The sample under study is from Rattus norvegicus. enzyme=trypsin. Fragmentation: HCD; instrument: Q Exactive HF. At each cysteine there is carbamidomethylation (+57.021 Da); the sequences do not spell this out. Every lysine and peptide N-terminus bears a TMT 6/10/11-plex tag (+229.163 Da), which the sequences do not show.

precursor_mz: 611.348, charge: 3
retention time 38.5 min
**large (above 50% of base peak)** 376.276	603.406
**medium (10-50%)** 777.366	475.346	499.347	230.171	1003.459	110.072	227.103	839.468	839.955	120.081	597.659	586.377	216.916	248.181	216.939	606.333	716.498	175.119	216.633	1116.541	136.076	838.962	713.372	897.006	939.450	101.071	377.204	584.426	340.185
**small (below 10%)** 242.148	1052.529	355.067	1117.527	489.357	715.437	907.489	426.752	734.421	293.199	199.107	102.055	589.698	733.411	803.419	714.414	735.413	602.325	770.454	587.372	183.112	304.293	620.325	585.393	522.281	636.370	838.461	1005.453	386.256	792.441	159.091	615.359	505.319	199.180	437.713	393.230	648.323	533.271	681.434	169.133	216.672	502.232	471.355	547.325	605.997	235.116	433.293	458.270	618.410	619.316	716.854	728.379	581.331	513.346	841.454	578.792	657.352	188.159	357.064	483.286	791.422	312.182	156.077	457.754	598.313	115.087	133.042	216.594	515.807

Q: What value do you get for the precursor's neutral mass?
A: 1831.022 Da = 3 × (m/z − 1.00728).

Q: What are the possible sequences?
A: M(+15.99)PSSEPELIQVK
Estimated probability: 0.99
Other contenders: n/a

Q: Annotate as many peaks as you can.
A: 101.07 is imm(Q); 102.06 is imm(E); 230.17 is cleaved tag; 340.19 is int. PEL; 376.28 is y1; 377.20 is b1; 475.35 is y2; 581.33 is int. PELIQ; 585.39 is y3-H2O; 586.38 is y3-NH3; 603.41 is y3; 620.33 is a4; 636.37 is y9(2+); 648.32 is b4; 713.37 is b5-CH4SO; 716.50 is y4; 777.37 is b5; 1003.46 is b7; 1116.54 is b8

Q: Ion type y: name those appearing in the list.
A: y1, y2, y3, y4 and y9.

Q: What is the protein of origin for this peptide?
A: Neutral amino acid transporter B(0) (Slc1a5, D3ZJ25), residues 505 to 516; the same sequence is also encoded elsewhere (other genes: 1).

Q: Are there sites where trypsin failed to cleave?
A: No, none.